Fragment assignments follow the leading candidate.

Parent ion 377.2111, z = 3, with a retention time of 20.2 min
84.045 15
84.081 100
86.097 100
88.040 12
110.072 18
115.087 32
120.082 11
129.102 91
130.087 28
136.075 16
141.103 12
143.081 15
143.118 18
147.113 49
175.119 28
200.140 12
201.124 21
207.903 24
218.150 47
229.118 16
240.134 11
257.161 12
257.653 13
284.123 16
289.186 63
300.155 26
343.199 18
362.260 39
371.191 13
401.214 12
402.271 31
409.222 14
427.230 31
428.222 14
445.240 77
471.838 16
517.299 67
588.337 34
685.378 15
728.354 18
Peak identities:
- y1, 147.113
- y2, 218.150
- y3, 289.186
- y4, 402.271
- y5, 517.299
- y6, 588.337
- y7^2, 343.199
- b2, 257.161
- b4, 445.240
- b7, 728.354
- y1-H2O, 129.102
- y1-NH3, 130.087
- y2-H2O, 200.140
- y2-NH3, 201.124
- b2-NH3, 240.134
- b4-H2O, 427.230
- internal AA-CO, 115.087
- internal AA, 143.081
- internal DI, 229.118
- internal PAD, 284.123
- internal ADI, 300.155
- internal ADIA, 371.191
- Q-NH3 immonium, 84.045
- K-NH3 immonium, 84.081
- L/I immonium, 86.097
- D immonium, 88.040
Candidates:
1. KQSTPADIAAK (prob. 99%)
Modified residues: none
Formula: C48H84N14O17
Precursor mass error: -2.1 ppm
Bond coverage: 8 of 10
Measured neutral mass: 1128.611 Da
Order not shown by the fragments: K1-Q2, S3-T4

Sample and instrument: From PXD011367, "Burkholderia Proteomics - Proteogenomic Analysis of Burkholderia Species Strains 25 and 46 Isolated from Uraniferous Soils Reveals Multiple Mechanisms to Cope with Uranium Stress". Source species: Burkholderia sp. H5.7(2011). The sample: strain: SRS-46; genome: SAMN08567954; material: cells; treatment: uranyl nitrate; dose: 1000 µM uranium; time: 1 day; medium: 4 M medium with 0.04% yeast extract. Digestion protease: trypsin. Mass spectrometer used: Q Exactive.